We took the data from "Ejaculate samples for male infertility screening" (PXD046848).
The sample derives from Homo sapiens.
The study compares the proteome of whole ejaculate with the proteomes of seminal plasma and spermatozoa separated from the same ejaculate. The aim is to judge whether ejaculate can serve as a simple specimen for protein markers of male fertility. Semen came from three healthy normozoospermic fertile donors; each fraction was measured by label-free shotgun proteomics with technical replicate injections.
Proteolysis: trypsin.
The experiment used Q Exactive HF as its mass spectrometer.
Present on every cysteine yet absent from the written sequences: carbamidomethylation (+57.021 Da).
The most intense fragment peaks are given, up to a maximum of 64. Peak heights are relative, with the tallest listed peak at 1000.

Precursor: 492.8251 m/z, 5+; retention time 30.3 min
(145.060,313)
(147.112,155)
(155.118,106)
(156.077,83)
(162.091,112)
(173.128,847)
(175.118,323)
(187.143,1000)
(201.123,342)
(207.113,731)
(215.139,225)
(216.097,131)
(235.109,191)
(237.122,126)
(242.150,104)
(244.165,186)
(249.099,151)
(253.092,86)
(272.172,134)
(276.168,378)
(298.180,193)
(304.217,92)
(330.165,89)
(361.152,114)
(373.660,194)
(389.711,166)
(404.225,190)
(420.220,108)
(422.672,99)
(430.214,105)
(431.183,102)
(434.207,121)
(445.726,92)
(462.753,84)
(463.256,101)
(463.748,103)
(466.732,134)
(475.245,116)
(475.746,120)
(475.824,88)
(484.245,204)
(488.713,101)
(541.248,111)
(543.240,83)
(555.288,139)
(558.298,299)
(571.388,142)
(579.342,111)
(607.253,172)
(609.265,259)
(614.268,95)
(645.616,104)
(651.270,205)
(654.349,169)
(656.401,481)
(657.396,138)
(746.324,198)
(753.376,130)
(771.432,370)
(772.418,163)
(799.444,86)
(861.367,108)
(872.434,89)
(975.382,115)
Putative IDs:
1) GSFSIQHTYHVDINDHDW(+31.99)TR (40%)
Fragment matches: 145.06 = b2, 175.12 = y1, 276.17 = y2, 361.15 = b4-H2O, 373.66 = y5^2+, 422.67 = y6-NH3^2+, 431.18 = y6^2+, 609.27 = y4, 614.27 = y14^3+, 746.32 = y5, 975.38 = y7